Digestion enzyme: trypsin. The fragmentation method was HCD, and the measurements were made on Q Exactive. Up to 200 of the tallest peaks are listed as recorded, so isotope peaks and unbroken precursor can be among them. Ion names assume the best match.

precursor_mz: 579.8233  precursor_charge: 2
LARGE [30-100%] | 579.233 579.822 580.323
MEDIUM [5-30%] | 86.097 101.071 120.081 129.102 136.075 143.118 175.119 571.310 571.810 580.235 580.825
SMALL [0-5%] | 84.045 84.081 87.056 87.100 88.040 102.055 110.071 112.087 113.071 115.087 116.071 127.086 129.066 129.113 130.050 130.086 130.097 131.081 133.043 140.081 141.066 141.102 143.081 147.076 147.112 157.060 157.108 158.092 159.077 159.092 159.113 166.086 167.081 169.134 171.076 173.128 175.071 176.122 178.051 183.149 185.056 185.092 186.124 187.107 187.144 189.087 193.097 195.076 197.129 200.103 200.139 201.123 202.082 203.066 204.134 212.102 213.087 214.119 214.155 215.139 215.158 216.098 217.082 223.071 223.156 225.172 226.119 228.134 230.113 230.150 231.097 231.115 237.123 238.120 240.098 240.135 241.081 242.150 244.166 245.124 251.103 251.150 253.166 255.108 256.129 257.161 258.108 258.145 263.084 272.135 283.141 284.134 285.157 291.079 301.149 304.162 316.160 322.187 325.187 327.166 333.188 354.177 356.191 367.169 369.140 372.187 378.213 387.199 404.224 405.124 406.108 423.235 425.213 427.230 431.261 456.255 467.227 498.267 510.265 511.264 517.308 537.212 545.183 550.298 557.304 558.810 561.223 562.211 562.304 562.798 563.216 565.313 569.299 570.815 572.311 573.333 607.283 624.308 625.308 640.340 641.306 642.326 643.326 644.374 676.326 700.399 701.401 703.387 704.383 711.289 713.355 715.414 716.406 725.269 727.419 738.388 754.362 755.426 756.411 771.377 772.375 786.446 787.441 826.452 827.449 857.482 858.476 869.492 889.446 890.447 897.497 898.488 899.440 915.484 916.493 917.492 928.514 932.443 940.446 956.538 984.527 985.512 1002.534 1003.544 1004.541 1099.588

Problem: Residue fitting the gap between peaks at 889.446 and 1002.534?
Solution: The two peaks differ by 113.088; this matches leucine or isoleucine (L/I), residue mass 113.084.

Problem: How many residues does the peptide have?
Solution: The peptide has 9 residues.

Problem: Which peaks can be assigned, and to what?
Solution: 86.097 Imm-L/I, 87.100 Imm-L/I+i, 112.087 Imm-R-NH3, 129.113 a1, 157.108 y1-H2O, 158.092 y1-NH3, 159.092 Imm-W, 175.119 y1, 176.122 y1+i, 212.102 int. AAS-H2O, 230.113 int. AAS, 245.124 y2-NH3, 253.166 b2-NH3, 316.160 y3-NH3, 333.188 y3, 378.213 b5(2+), 387.199 y4-NH3, 404.224 y4, 456.255 b3, 517.308 y5, 570.815 prec-H2O(2+), 571.310 prec-NH3(2+), 571.810 prec-NH3(2+)+i, 572.311 prec-NH3(2+)+2i, 579.822 prec(2+), 580.323 prec(2+)+i, 580.825 prec(2+)+2i, 642.326 b4, 643.326 b4+i, 703.387 y6, 727.419 a5, 738.388 b5-NH3, 755.426 b5, 826.452 b6, 827.449 b6+i, 869.492 a7, 889.446 y7, 890.447 y7+i, 897.497 b7, 984.527 b8, 985.512 y8-NH3, 1002.534 y8, 1003.544 y8+i, 1004.541 y8+2i

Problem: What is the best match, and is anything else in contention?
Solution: RLE[+57.0215]WIAASR
Assignment confidence: 90%

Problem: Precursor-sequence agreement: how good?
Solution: Error +1.3 ppm vs. calculated m/z 579.8225.